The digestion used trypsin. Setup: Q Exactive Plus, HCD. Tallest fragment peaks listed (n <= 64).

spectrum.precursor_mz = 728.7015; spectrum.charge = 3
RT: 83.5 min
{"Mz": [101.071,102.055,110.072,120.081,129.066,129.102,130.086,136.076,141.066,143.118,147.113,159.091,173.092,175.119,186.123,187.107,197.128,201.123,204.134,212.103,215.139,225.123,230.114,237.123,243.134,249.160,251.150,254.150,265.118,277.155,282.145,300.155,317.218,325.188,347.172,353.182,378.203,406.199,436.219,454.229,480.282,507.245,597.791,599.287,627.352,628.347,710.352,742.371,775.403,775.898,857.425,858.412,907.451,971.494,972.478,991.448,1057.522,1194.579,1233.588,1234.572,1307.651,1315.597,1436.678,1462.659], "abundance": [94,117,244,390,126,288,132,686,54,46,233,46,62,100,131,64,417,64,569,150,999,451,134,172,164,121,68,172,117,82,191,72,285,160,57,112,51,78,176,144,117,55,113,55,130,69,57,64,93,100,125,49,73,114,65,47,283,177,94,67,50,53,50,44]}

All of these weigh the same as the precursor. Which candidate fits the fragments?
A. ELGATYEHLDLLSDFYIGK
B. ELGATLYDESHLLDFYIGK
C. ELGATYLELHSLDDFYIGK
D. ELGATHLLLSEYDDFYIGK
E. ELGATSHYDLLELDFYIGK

C, i.e. ELGATYLELHSLDDFYIGK.

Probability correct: 99%
Peak assignments: {"internal GA-CO": 101.071, "a1": 102.055, "immonium H": 110.072, "immonium F": 120.081, "internal GA": 129.066, "y1-H2O": 129.102, "y1-NH3": 130.086, "immonium Y": 136.076, "y1": 147.113, "internal AT": 173.092, "y2-H2O": 186.123, "y2-NH3": 187.107, "internal SL": 201.123, "y2": 204.134, "internal GAT-H2O": 212.103, "a2": 215.139, "b2-H2O": 225.123, "internal GAT": 230.114, "internal TY-CO": 237.123, "b2": 243.134, "internal YL-CO": 249.160, "internal LH": 251.150, "internal TY": 265.118, "internal YL": 277.155, "b3-H2O": 282.145, "b3": 300.155, "y3": 317.218, "b4-H2O": 353.182, "internal TYL": 378.203, "internal YLE": 406.199, "b5-H2O": 454.229, "y4": 480.282, "internal TYLE": 507.245, "y10^2": 597.791, "y5": 627.352, "y12-NH3^2": 710.352, "y6": 742.371, "y13^2": 775.403, "y13^2 M+1": 775.898, "y15^2": 907.451, "y17^2": 971.494, "y9": 1057.522, "y10": 1194.579, "y11": 1307.651}